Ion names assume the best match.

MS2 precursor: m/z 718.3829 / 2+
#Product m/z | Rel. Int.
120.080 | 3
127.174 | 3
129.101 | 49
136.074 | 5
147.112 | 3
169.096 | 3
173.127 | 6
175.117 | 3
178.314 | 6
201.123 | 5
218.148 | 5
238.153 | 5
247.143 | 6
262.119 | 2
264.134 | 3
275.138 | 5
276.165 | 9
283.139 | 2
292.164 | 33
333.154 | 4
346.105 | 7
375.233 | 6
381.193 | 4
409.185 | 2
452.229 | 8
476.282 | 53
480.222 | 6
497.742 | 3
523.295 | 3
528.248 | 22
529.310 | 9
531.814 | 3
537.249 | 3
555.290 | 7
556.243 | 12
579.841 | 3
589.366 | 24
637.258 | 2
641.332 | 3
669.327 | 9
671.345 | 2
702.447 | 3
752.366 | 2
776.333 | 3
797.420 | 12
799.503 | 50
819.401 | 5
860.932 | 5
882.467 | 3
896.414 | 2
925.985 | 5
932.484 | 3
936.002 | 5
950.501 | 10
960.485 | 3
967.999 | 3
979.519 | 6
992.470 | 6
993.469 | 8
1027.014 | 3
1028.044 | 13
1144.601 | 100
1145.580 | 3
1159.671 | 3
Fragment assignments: 175.117: y1, 276.165: y2, 375.233: y3, 476.282: y4, 589.366: y5, 702.447: y6, 799.503: y7, 950.501: y8, 1144.601: y10, 292.164: b2, 637.258: b5, 960.485: b8, 932.484: y8-H2O, 275.138: b2-NH3, 173.127: int(TV-CO), 201.123: int(TV), 346.105: int(PPC(+47.98)), 556.243: int(PPC(+47.98)PI), 669.327: int(PPC(+47.98)PII), 136.074: Y immonium
Best candidate: YKPPC(+47.98)PIITVTR
Confidence in the match: 90%
Runners-up: none
PTMs: trioxidation on C5 | Mass error: -2.0 ppm | Share of listed intensity explained: 57% | Precursor neutral mass: 1434.751 Da | Order not fixed by the main ion series: Y1-K2

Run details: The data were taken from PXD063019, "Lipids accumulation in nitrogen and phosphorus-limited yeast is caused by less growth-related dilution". The study covers Yarrowia lipolytica and Rhodotorula toruloides. Recorded for this sample: strain: IFO0880; material: cells; method: label-free data-dependent acquisition, Orbitrap Fusion Lumos. Protease: trypsin. Fragmentation method: HCD.